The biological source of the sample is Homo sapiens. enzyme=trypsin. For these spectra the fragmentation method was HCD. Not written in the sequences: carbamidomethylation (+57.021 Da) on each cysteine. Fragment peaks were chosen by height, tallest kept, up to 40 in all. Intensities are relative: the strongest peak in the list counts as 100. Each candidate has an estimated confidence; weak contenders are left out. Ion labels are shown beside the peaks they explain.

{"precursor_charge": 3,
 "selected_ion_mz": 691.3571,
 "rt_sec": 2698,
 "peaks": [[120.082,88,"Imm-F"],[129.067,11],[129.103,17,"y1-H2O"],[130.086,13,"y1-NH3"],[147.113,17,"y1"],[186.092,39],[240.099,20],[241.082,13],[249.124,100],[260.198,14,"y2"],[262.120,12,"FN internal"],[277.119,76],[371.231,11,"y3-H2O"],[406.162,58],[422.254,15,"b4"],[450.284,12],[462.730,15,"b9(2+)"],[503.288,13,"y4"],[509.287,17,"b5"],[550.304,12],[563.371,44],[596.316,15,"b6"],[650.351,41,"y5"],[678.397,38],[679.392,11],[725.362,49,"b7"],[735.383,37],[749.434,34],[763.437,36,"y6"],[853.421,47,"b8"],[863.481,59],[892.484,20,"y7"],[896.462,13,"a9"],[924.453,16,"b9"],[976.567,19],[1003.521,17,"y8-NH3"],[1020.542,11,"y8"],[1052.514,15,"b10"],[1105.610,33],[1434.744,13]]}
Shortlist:
1) RPPASSEQAQQELFNELK: 99%
Elemental formula: C89H142N26O31; Precursor mass error: +7.7 ppm; Protein: Acetylcholine receptor subunit delta (CHRND, Q07001); Taxon: Homo sapiens